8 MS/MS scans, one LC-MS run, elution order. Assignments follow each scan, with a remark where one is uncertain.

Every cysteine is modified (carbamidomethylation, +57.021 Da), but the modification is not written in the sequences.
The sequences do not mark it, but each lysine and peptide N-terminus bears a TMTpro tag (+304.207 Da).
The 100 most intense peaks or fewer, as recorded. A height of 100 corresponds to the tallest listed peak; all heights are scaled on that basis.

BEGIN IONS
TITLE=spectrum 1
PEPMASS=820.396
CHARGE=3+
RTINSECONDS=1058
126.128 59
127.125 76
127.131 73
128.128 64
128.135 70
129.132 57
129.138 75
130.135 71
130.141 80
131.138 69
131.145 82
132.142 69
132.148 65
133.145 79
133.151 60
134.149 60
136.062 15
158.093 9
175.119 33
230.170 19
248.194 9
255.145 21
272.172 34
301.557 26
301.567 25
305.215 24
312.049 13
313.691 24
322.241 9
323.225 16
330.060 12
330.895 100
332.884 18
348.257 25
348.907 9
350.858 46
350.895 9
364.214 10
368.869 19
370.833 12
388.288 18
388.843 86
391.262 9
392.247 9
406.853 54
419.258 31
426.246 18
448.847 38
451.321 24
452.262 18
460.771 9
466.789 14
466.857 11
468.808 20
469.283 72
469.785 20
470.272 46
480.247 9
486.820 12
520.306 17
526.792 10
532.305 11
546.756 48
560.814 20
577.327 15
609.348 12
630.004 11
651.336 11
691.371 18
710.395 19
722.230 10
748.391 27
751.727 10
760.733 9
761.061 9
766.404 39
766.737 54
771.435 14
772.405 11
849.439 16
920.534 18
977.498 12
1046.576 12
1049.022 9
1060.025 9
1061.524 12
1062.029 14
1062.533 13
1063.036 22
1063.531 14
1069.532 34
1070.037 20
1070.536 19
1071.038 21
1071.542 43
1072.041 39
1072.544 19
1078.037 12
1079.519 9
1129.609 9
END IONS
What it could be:
1. NTGNGTQSSM(ox)GS(ph)PLTRPTPR | highly likely
Peaks accounted for:
- reporter, 126.128
- reporter, 127.125
- reporter, 127.131
- reporter, 128.128
- reporter, 128.135
- reporter, 129.132
- reporter, 129.138
- reporter, 130.135
- reporter, 130.141
- reporter, 131.138
- reporter, 131.145
- reporter, 132.142
- reporter, 132.148
- reporter, 133.145
- reporter, 133.151
- reporter, 134.149
- y1-17, 158.093
- y1, 175.119
- y2-17, 255.145
- y2, 272.172
- tag ion, 305.215
- y5^2+, 313.691
- y6^2+, 364.214
- a1, 391.262
- b1, 419.258
- y4-18, 452.262
- y8-17^2+, 460.771
- y8^2+, 469.283
- y8^2+ isotope, 469.785
- y4, 470.272
- b2, 520.306
- y10-98^2+, 532.305
- b3, 577.327
- y5-17, 609.348
- b4, 691.371
- y6-17, 710.395
- b5, 748.391
- b6, 849.439
- y8-17, 920.534
- b7, 977.498

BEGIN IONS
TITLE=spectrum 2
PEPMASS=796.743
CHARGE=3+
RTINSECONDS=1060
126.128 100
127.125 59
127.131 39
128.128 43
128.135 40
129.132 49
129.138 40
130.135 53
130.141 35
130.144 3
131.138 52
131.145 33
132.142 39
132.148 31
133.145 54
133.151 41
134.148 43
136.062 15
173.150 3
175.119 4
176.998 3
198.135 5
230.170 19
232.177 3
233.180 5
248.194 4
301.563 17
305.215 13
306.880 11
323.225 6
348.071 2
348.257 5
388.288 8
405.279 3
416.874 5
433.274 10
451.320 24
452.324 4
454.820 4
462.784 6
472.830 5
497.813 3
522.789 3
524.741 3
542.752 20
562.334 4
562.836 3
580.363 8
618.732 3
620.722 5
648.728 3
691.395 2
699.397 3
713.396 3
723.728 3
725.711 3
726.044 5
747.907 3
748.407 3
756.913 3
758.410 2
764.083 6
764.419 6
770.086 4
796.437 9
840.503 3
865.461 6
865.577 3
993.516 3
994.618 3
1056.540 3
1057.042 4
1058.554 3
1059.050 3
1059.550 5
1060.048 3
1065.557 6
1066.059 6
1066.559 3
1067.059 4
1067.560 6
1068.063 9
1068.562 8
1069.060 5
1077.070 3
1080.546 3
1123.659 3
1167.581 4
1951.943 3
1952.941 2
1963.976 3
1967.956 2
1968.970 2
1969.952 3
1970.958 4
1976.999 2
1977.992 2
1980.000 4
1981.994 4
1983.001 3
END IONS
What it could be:
1. QKEESSQSS(ph)EEK | more likely than not
2. QKEESSQS(ph)SEEK | less likely
Peaks accounted for (first sequence):
- reporter, 126.128
- reporter, 127.125
- reporter, 127.131
- reporter, 128.128
- reporter, 128.135
- reporter, 129.132
- reporter, 129.138
- reporter, 130.135
- reporter, 130.141
- reporter, 130.144
- reporter, 131.138
- reporter, 131.145
- reporter, 132.142
- reporter, 132.148
- reporter, 133.145
- reporter, 133.151
- reporter, 134.148
- tag ion, 305.215
- a1, 405.279
- b1, 433.274
- y1, 451.320
- y1 isotope, 452.324
- b3^2+, 497.813
- b4^2+, 562.334
- b4^2+ isotope, 562.836
- y2, 580.363
- y3-18, 691.395
- b7^2+, 713.396
- b8-18^2+, 747.907
- b8-18^2+ isotope, 748.407
- b8^2+, 756.913
- p-98^3+, 764.083
- p-98^3+ isotope, 764.419
- y5-98, 865.461
- b2, 865.577
- y6-98, 993.516
- b3, 994.618
- y7-98, 1080.546
- b4, 1123.659
- y8-98, 1167.581

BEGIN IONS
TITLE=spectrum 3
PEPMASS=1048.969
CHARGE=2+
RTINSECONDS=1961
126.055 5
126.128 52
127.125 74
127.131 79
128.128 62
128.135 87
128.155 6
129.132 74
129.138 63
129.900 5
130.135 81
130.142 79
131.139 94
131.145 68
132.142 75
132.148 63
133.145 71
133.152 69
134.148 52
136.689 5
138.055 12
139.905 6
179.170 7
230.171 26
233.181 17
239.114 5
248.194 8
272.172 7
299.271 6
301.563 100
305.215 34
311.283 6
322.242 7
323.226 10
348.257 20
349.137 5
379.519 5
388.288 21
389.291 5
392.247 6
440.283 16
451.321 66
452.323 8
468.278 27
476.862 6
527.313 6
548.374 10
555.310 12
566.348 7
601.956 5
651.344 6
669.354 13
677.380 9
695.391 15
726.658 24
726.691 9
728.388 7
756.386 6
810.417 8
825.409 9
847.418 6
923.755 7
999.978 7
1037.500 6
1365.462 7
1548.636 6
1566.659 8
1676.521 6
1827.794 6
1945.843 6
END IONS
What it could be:
1. YSNSS(ph)GGSYDEDK | about even
2. YSNSSGGS(ph)YDEDK | less likely
Peaks accounted for (first sequence):
- reporter, 126.128
- reporter, 127.125
- reporter, 127.131
- reporter, 128.128
- reporter, 128.135
- reporter, 129.132
- reporter, 129.138
- reporter, 130.135
- reporter, 130.142
- reporter, 131.139
- reporter, 131.145
- reporter, 132.142
- reporter, 132.148
- reporter, 133.145
- reporter, 133.152
- reporter, 134.148
- tag ion, 305.215
- a1, 440.283
- y1, 451.321
- y1 isotope, 452.323
- b1, 468.278
- a2, 527.313
- b2, 555.310
- y2, 566.348
- b3-18, 651.344
- b3, 669.354
- y3-18, 677.380
- y3, 695.391
- a4, 728.388
- b4, 756.386
- y4, 810.417
- b5-98, 825.409
- p-98^2+, 999.978
- b12-98, 1548.636

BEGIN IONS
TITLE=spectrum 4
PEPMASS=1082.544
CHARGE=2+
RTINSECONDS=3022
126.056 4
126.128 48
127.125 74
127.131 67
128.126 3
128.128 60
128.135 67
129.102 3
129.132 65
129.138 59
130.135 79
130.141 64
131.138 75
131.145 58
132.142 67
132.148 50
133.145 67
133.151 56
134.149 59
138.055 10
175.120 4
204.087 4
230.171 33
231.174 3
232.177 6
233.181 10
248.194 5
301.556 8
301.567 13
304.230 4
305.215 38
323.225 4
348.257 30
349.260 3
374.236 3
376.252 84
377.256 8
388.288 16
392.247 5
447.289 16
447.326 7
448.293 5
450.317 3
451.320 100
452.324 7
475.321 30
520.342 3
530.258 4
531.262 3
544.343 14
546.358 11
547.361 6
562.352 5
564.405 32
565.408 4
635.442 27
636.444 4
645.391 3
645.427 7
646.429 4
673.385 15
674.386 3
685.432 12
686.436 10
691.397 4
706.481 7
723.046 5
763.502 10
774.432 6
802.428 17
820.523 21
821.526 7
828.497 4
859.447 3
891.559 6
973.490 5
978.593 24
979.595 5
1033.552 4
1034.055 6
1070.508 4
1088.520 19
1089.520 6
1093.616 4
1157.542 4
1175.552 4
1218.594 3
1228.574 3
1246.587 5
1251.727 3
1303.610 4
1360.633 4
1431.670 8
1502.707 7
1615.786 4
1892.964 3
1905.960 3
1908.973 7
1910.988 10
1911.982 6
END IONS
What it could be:
1. AVS(ph)EEGNDSAGGAALK | almost certain
Peaks accounted for:
- reporter, 126.128
- reporter, 127.125
- reporter, 127.131
- reporter, 128.126
- reporter, 128.128
- reporter, 128.135
- reporter, 129.132
- reporter, 129.138
- reporter, 130.135
- reporter, 130.141
- reporter, 131.138
- reporter, 131.145
- reporter, 132.142
- reporter, 132.148
- reporter, 133.145
- reporter, 133.151
- reporter, 134.149
- tag ion, 305.215
- a1, 348.257
- a1 isotope, 349.260
- b1, 376.252
- b1 isotope, 377.256
- a2, 447.326
- y1, 451.320
- y1 isotope, 452.324
- b2, 475.321
- b3-98, 544.343
- y2, 564.405
- y2 isotope, 565.408
- y3, 635.442
- y3 isotope, 636.444
- b4-98, 673.385
- b4-98 isotope, 674.386
- y4, 706.481
- y5, 763.502
- b5-98, 802.428
- y6, 820.523
- y6 isotope, 821.526
- b6-98, 859.447
- y7, 891.559
- b7-98, 973.490
- y8, 978.593
- y8 isotope, 979.595
- p-98^2+, 1033.552
- p-98^2+ isotope, 1034.055
- b8-98, 1088.520
- b8-98 isotope, 1089.520
- y9, 1093.616
- b9-98, 1175.552
- b10-98, 1246.587
- b11-98, 1303.610
- b12-98, 1360.633
- b13-98, 1431.670
- b14-98, 1502.707
- b15-98, 1615.786

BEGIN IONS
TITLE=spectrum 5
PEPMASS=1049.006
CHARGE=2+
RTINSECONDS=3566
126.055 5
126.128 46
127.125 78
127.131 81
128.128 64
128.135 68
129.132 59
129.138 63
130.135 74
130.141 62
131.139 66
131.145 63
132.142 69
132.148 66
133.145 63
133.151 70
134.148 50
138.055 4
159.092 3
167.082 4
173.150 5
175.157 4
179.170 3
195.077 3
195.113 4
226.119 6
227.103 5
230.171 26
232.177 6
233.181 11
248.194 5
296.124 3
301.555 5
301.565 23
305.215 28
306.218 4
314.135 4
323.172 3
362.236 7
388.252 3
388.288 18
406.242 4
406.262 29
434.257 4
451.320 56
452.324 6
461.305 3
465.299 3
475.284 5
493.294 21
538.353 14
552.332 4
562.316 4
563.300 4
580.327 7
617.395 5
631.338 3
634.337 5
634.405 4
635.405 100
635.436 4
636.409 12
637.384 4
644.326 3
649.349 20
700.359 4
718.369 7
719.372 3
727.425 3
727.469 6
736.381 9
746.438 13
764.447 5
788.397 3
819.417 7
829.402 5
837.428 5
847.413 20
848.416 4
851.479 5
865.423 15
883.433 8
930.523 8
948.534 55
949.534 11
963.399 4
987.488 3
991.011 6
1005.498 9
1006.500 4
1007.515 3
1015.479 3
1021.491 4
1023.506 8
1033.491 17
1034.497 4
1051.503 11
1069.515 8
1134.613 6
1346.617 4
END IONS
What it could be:
1. TSSS(ph)SEWPSEPSK | about even
2. TSSSS(ph)EWPSEPSK | less likely
Peaks accounted for (first sequence):
- reporter, 126.128
- reporter, 127.125
- reporter, 127.131
- reporter, 128.128
- reporter, 128.135
- reporter, 129.132
- reporter, 129.138
- reporter, 130.135
- reporter, 130.141
- reporter, 131.139
- reporter, 131.145
- reporter, 132.142
- reporter, 132.148
- reporter, 133.145
- reporter, 133.151
- reporter, 134.148
- imm. W, 159.092
- int EP, 227.103
- int PSE-18, 296.124
- tag ion, 305.215
- tag ion isotope, 306.218
- int PSE, 314.135
- b1, 406.262
- y1, 451.320
- y1 isotope, 452.324
- a2, 465.299
- b2-18, 475.284
- b2, 493.294
- y2, 538.353
- a3, 552.332
- b3-18, 562.316
- b3, 580.327
- y3-18, 617.395
- y3, 635.405
- y3 isotope, 636.409
- b4-98, 649.349
- b5-98, 736.381
- y4-18, 746.438
- y4, 764.447
- y5, 851.479
- b6-98, 865.423
- y6-18, 930.523
- y6, 948.534
- y6 isotope, 949.534
- b6, 963.399
- b7-98, 1051.503
- y7, 1134.613

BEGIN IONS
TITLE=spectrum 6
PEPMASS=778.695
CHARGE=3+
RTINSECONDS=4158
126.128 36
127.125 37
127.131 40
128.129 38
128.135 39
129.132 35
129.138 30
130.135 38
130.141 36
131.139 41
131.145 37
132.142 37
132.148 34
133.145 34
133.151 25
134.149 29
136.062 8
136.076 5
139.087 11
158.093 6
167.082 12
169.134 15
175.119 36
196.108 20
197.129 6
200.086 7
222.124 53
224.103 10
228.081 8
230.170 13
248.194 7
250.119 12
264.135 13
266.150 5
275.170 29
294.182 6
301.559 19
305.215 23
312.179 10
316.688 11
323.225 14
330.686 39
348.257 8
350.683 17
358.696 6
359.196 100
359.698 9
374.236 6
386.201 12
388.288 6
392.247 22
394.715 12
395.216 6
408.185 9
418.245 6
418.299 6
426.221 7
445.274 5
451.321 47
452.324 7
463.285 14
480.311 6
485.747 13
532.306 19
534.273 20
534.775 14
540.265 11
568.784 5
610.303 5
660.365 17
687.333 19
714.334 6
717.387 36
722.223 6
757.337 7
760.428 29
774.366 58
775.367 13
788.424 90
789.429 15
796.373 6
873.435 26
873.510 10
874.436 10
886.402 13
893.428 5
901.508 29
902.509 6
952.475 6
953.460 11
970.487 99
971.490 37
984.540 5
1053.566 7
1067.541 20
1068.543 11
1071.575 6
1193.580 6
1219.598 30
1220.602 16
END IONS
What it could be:
1. SAS(ph)QGALTS(ph)PPVSFNNHR | almost certain
Peaks accounted for:
- reporter, 126.128
- reporter, 127.125
- reporter, 127.131
- reporter, 128.129
- reporter, 128.135
- reporter, 129.132
- reporter, 129.138
- reporter, 130.135
- reporter, 130.141
- reporter, 131.139
- reporter, 131.145
- reporter, 132.142
- reporter, 132.148
- reporter, 133.145
- reporter, 133.151
- reporter, 134.149
- y1-17, 158.093
- int PV-28, 169.134
- y1, 175.119
- int PV, 197.129
- int PPV, 294.182
- tag ion, 305.215
- y2, 312.179
- b1, 392.247
- y3, 426.221
- b2-18, 445.274
- b2, 463.285
- y8^2+, 485.747
- b3-98, 532.306
- y9^2+, 534.273
- y9^2+ isotope, 534.775
- y4, 540.265
- y10-98^2+, 568.784
- b4-98, 660.365
- y5, 687.333
- b5-98, 717.387
- y6-17, 757.337
- y6, 774.366
- y6 isotope, 775.367
- b6-98, 788.424
- b6-98 isotope, 789.429
- y7, 873.435
- y7 isotope, 874.436
- b6, 886.402
- b7-98, 901.508
- b7-98 isotope, 902.509
- y8-18, 952.475
- y8-17, 953.460
- y8, 970.487
- y8 isotope, 971.490
- y9, 1067.541
- y9 isotope, 1068.543

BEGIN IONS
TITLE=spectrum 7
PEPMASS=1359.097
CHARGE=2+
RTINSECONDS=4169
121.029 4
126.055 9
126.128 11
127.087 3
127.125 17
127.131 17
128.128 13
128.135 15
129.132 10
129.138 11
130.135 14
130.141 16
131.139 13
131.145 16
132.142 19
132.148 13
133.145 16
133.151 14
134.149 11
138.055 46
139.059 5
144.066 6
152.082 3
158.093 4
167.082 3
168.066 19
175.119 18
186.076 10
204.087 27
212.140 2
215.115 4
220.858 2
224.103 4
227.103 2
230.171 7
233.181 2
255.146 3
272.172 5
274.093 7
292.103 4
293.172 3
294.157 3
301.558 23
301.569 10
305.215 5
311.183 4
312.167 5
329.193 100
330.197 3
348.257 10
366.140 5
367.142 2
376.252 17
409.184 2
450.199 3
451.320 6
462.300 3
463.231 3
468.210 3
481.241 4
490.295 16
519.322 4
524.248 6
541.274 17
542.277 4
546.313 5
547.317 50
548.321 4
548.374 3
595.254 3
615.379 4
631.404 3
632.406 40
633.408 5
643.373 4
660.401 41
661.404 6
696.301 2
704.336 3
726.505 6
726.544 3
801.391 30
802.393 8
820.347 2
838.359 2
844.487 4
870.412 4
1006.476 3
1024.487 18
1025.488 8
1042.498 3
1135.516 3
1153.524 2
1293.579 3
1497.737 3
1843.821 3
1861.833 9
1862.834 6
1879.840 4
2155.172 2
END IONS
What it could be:
1. ANGLPSGPETAS(ph)EPGS(ph)PYPDGPR | about even
2. ANGLPSGPET(ph)ASEPGS(ph)PYPDGPR | about even
3. ANGLPS(ph)GPETASEPGS(ph)PYPDGPR | less likely
Peaks accounted for (first sequence):
- reporter, 126.128
- reporter, 127.125
- reporter, 127.131
- reporter, 128.128
- reporter, 128.135
- reporter, 129.132
- reporter, 129.138
- reporter, 130.135
- reporter, 130.141
- reporter, 131.139
- reporter, 131.145
- reporter, 132.142
- reporter, 132.148
- reporter, 133.145
- reporter, 133.151
- reporter, 134.149
- y1-17, 158.093
- y1, 175.119
- int PE, 227.103
- y2-17, 255.146
- y2, 272.172
- tag ion, 305.215
- y3-18, 311.183
- y3-17, 312.167
- y3, 329.193
- y3 isotope, 330.197
- a1, 348.257
- b1, 376.252
- a2, 462.300
- int PSGPE, 468.210
- b2, 490.295
- a3, 519.322
- y5-17, 524.248
- y5, 541.274
- y5 isotope, 542.277
- b3, 547.317
- b3 isotope, 548.321
- a4, 632.406
- a4 isotope, 633.408
- b4-17, 643.373
- b4, 660.401
- b4 isotope, 661.404
- y6, 704.336
- y7, 801.391
- y7 isotope, 802.393
- b6, 844.487
- y8-98, 870.412
- y10-98, 1024.487
- y10-98 isotope, 1025.488
- y11-98, 1153.524

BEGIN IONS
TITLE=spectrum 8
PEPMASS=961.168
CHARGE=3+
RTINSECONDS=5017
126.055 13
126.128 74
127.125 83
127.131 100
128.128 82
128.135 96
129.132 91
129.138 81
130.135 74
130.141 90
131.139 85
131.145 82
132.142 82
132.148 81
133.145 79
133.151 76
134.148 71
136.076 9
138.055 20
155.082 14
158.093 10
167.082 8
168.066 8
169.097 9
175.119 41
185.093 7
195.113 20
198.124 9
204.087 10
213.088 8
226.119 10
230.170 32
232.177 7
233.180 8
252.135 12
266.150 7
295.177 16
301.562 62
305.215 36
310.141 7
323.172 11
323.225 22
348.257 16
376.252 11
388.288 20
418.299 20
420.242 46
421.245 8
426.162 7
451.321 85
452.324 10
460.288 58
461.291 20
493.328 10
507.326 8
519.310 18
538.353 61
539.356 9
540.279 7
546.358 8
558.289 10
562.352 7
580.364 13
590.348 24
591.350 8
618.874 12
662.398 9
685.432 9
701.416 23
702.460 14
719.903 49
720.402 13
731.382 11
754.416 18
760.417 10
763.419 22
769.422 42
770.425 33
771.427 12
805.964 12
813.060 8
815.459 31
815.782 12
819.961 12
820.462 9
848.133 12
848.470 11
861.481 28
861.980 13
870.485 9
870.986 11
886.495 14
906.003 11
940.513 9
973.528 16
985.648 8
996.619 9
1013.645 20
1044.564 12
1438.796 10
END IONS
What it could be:
1. LQRPLTPGS(ph)SDSLTASANYSK | highly likely
2. LQRPLTPGSS(ph)DSLTASANYSK | less likely
Peaks accounted for (first sequence):
- reporter, 126.128
- reporter, 127.125
- reporter, 127.131
- reporter, 128.128
- reporter, 128.135
- reporter, 129.132
- reporter, 129.138
- reporter, 130.135
- reporter, 130.141
- reporter, 131.139
- reporter, 131.145
- reporter, 132.142
- reporter, 132.148
- reporter, 133.145
- reporter, 133.151
- reporter, 134.148
- imm. Y, 136.076
- tag ion, 305.215
- b1, 418.299
- y1, 451.321
- y1 isotope, 452.324
- b6^2+, 507.326
- y2, 538.353
- y2 isotope, 539.356
- b2, 546.358
- b9-98^2+, 618.874
- b3-17, 685.432
- y3, 701.416
- b3, 702.460
- b11-98^2+, 719.903
- b11-98^2+ isotope, 720.402
- b12-98^2+, 763.419
- y4, 815.459
- b13-98^2+, 819.961
- b13-98^2+ isotope, 820.462
- b14-98^2+, 870.485
- b14-98^2+ isotope, 870.986
- y5, 886.495
- b15-98^2+, 906.003
- y6, 973.528
- a6, 985.648
- b6-17, 996.619
- b6, 1013.645
- y7, 1044.564
- b11-98, 1438.796

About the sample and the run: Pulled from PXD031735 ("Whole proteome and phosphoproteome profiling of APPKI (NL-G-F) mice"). Organism of origin: Mus musculus. Sample details: material: brain. Digestion protease: trypsin. The mass spectrometer used was Q Exactive HF, with HCD as the fragmentation method.